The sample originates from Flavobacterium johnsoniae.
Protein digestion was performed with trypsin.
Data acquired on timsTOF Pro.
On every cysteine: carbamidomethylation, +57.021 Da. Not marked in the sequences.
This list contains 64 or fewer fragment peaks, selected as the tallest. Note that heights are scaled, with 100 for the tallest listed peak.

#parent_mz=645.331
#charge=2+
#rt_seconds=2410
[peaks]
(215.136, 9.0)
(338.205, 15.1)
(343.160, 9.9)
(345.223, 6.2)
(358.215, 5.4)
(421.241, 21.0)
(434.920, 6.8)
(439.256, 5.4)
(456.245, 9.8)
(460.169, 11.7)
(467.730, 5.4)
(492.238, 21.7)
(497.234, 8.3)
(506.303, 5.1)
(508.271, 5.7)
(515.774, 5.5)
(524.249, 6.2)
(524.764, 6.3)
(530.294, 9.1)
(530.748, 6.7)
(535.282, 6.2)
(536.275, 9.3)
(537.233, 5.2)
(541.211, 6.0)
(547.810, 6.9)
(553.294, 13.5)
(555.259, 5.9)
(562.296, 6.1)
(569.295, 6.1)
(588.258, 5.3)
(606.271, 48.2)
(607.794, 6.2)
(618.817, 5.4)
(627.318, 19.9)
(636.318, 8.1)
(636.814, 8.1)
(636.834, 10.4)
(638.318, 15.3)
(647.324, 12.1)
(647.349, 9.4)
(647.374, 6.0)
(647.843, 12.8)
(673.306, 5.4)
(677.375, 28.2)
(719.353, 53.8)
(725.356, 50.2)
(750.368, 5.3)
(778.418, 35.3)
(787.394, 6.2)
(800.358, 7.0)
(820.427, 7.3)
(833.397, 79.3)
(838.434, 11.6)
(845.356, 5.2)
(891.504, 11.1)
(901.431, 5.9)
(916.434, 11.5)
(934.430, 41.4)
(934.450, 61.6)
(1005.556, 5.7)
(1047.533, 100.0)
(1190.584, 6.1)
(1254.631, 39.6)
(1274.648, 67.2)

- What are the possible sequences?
  1. ELLTNINTEDK (99%)

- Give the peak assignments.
  y9 at 1047.533, y7 at 833.397, y8 at 934.450, y6 at 719.353, y5 at 606.271, y4 at 492.238, b3-H2O at 338.205, b5-H2O at 553.294, int. NTED at 460.169, y8-H2O at 916.434, a2 at 215.136, prec-H2O^2 at 636.318, prec-NH3^2 at 636.814, b4-H2O at 439.256, y8^2 at 467.730, y5-H2O at 588.258